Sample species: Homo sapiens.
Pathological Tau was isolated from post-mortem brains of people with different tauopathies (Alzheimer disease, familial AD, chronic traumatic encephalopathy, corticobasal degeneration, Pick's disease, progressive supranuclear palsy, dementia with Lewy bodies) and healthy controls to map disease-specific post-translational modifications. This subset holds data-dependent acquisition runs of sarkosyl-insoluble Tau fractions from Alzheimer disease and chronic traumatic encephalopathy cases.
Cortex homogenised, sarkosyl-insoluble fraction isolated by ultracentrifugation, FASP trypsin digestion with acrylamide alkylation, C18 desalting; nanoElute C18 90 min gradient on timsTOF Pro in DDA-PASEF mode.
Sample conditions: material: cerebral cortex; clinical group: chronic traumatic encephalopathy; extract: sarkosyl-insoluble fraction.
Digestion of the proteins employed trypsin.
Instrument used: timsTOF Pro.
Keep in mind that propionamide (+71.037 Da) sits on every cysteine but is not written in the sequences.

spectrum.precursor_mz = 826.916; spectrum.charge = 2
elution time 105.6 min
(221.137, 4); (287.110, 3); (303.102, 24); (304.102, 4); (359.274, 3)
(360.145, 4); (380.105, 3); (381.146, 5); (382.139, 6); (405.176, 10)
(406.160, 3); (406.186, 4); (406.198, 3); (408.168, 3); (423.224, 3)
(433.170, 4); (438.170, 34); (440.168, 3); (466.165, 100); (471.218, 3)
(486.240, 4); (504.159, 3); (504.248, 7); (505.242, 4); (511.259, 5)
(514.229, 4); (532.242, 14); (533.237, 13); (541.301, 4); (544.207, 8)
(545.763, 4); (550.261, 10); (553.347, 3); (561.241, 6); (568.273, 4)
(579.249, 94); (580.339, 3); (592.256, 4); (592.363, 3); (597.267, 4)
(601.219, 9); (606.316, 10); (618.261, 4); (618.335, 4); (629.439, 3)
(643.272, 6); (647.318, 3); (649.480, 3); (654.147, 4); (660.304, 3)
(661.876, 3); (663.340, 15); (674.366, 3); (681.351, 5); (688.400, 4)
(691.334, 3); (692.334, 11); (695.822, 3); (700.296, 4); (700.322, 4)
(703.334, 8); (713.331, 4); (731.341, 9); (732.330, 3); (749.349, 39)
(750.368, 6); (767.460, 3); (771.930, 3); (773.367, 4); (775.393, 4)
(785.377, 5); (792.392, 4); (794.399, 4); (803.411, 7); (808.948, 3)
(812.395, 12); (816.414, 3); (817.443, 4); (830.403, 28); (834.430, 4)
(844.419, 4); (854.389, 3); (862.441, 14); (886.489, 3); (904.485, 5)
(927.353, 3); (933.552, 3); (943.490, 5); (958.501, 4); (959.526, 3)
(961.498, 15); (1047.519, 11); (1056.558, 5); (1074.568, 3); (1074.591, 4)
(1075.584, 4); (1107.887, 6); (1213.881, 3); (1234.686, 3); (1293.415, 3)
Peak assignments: y4 579.249 | b7 749.349 | b9 961.498 | b8 862.441 | y5 692.334 | b7-H2O 731.341 | y4-H2O 561.241 | y7 904.485 | b9-H2O 943.490 | b8-H2O 844.419 | y8-NH3 958.501 | y3-NH3 433.170 | b10 1074.591 | b7-NH3 732.330 | b6-H2O 660.304 | y7-H2O 886.489
Assignment: ELASYNAIVLEECK, probable, 90%
Mods: only the fixed ones
Calculated mass: 1651.8127 Da
Intensity explained: 28%
Backbone bonds with an ion: 4 of 13
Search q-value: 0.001
Protein: Testis-specific chromodomain protein Y 2 (CDY2A, Q9Y6F7)
Residues: 482-495
Protein's organism: Homo sapiens
Neutral mass: 1651.817 Da
Order not fixed by the main ion series: E1-A7, E11-K14